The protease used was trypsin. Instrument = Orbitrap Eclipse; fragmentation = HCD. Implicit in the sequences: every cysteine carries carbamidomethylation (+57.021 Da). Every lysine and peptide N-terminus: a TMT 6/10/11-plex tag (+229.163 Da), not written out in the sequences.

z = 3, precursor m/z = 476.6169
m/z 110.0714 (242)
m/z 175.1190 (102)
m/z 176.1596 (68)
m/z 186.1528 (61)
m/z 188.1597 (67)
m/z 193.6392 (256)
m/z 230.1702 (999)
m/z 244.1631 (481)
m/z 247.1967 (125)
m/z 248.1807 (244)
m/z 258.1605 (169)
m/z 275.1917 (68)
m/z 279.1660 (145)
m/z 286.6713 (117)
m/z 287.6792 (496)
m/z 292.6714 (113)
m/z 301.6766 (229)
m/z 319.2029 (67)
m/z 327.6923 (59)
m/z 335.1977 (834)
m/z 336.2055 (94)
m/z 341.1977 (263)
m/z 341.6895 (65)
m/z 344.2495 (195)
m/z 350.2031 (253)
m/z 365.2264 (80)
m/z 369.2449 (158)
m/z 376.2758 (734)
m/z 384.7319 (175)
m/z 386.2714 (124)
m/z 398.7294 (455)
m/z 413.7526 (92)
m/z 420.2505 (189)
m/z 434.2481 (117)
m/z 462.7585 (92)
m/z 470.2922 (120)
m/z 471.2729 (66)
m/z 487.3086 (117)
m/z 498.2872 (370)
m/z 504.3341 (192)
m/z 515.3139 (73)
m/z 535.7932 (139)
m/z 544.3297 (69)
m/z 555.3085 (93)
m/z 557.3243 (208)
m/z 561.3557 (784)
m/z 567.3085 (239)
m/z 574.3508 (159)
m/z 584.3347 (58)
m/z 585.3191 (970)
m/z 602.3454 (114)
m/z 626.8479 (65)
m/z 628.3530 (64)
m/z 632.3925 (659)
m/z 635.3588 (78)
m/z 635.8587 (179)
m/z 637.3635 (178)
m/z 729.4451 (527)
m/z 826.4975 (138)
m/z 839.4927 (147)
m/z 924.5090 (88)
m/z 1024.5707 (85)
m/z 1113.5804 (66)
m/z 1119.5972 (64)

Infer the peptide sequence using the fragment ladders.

With m/z 476.6169 and charge 3+, the precursor has a neutral mass of 1426.829 Da.

The y-ion series, read from the C-terminus, with a start of 19.018 (water plus a proton):
y1 376.2758: +357.2580 = K(+229.16)
y2 504.3341: +128.0583 = Q
y3 561.3557: +57.0216 = G
y4 632.3925: +71.0368 = A
y5 729.4451: +97.0526 = P
y6 826.4975: +97.0524 = P
From: last y ion; to: whole peptide (MH+); difference: 601.34 = perhaps W + W, after taking off the terminal +229.16

From the N-terminus, the b series, with one proton (1.007) as its origin:
b1 386.2714: +385.2641 = R with the terminal +229.16
b2 515.3139: +129.0425 = E
b3 602.3454: +87.0315 = S
b ion 924.5090: +322.1636 = an unresolved gap
MH+ minus water minus the last b ion: 485.32 = a gap that may be K(+229.16) + Q (this step gives no order)

The peptide comes out as RESPPAGQK, calculated mass 1426.830 Da.

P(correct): 99%
Interpreted peaks:
mz,ion
376.2758,y1
504.3341,y2
561.3557,y3
632.3925,y4
729.4451,y5
365.2264,y5^2
826.4975,y6
413.7526,y6^2
386.2714,b1
193.6392,b1^2
515.3139,b2
258.1605,b2^2
602.3454,b3
301.6766,b3^2
350.2031,b4^2
398.7294,b5^2
434.2481,b6^2
924.5090,b7
462.7585,b7^2
487.3086,y2-NH3
544.3297,y3-NH3
1024.5707,y8-H2O
498.2872,b2-NH3
584.3347,b3-H2O
585.3191,b3-NH3
292.6714,b3-H2O^2
341.1977,b4-H2O^2
341.6895,b4-NH3^2
574.3508,a3
230.1702,whole tag